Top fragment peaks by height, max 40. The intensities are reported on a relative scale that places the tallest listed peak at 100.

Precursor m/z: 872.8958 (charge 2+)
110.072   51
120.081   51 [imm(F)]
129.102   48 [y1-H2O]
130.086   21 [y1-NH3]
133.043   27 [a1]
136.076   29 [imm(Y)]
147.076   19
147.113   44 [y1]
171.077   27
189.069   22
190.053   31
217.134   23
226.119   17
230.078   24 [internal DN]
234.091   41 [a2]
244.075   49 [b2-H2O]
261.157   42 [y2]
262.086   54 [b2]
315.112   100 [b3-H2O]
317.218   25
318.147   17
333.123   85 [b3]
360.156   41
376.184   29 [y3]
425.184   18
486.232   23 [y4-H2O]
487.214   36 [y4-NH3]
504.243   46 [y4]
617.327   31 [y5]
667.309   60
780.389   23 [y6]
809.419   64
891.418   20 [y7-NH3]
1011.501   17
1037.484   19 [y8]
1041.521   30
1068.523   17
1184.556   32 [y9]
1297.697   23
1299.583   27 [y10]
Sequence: C(cam)TALDFEQYIQDNK [confident]
Molecular formula: C75H113N19O27S
Precursor mass error: -0.2 ppm
Explained intensity: 64%
Bond coverage: 11 of 13
Stretches of unproven order: C1-T2, E7-Q8

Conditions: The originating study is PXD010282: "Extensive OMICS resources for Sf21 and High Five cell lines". The study covers Spodoptera frugiperda and Trichoplusia ni. Conditions of this sample: strain: Sf21; material: cells; extract: tryptic peptides, high pH reversed-phase prefractionated; method: MaxQuant Andromeda peak list, HCD FTMS. Proteins were cut into peptides with trypsin. Multiply charged fragments may be listed at their singly charged m/z, since the data were charge-deconvoluted.